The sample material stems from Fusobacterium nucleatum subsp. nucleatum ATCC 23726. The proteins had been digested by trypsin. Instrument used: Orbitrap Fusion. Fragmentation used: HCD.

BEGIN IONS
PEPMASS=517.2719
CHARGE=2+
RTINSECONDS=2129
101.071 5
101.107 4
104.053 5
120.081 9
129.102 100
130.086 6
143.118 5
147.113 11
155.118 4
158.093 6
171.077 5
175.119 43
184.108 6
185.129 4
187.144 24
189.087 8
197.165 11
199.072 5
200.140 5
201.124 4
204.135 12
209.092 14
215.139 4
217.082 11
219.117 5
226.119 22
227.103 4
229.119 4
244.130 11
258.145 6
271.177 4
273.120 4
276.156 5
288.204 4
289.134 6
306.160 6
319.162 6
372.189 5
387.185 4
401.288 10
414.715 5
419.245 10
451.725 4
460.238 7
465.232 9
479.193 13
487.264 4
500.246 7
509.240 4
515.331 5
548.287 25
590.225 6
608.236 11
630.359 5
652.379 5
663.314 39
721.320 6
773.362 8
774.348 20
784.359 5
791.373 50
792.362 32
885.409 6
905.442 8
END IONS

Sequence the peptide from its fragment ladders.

The precursor ion at m/z 517.2719 carries charge 2+, so its neutral mass is 1032.529 Da.

Take water plus a proton (19.018) as the start and read the y series from the C-terminus:
y1 147.113: +128.095 = K
y2 204.135: +57.022 = G
y3 319.162: +115.027 = D
y4 479.193: +160.031 = C(+57.02)
y5 608.236: +129.043 = E
y6 721.320: +113.084 = L/I
y7 792.362: +71.042 = A
y8 905.442: +113.080 = L/I
Step from the final y ion to the whole peptide (MH+): 128.09 = K

The sequence assigned to this spectrum is KIAIEC(cam)DGK, and its computed mass is 1032.527 Da. Caveat: nothing in these steps tells L from I.

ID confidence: firm
Explained peaks: {"101.107": "a1+", "129.102": "y1-H2O+", "130.086": "y1-NH3+", "147.113": "y1+", "204.135": "y2+", "319.162": "y3+", "479.193": "y4+", "590.225": "y5-H2O+", "608.236": "y5+", "721.320": "y6+", "774.348": "y7-H2O+", "792.362": "y7+", "905.442": "y8+"}
Probably co-isolated: DKQDELMR (2+), giving y1+ 175.119, b2+ 244.130, y2+ 306.160, b3+ 372.189, y3+ 419.245, y4+ 548.287, y5+ 663.314, y6+ 791.373